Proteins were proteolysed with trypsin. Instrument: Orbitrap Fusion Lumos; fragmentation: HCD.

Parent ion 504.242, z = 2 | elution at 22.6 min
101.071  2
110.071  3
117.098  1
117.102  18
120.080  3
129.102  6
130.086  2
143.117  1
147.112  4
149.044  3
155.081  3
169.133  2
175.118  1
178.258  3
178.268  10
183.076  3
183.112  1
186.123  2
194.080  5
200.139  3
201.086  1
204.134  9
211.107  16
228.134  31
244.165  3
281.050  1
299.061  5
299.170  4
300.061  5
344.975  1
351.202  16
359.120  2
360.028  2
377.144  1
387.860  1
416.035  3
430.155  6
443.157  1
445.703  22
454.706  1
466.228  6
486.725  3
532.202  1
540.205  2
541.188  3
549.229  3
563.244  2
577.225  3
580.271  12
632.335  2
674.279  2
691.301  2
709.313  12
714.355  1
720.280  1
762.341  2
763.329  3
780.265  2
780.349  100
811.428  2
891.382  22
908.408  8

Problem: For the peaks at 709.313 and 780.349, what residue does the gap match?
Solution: The peaks are 71.036 apart, matching alanine (A) with residue mass 71.037.

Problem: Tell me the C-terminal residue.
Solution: K, that is, lysine.

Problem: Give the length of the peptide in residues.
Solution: It has 9 residues.

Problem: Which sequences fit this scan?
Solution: VQAENDFGK 99%

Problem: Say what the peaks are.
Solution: 101.071: Q immonium, 120.080: F immonium, 129.102: y1-H2O, 130.086: y1-NH3, 147.112: y1, 183.076: int AE-H2O, 186.123: y2-H2O, 200.139: a2, 201.086: int AE, 204.134: y2, 211.107: b2-NH3, 228.134: b2, 299.170: b3, 351.202: y3, 359.120: int END, 377.144: int NDF, 430.155: int AEND, 445.703: y8-H2O 2+, 454.706: y8 2+, 466.228: y4, 563.244: y5-NH3, 580.271: y5, 691.301: y6-H2O, 709.313: y6, 762.341: y7-H2O, 763.329: y7-NH3, 780.349: y7, 891.382: y8-NH3, 908.408: y8

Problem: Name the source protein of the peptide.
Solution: Neurofascin (NFASC, A0A096N2T9, Papio anubis), residues 920 to 928.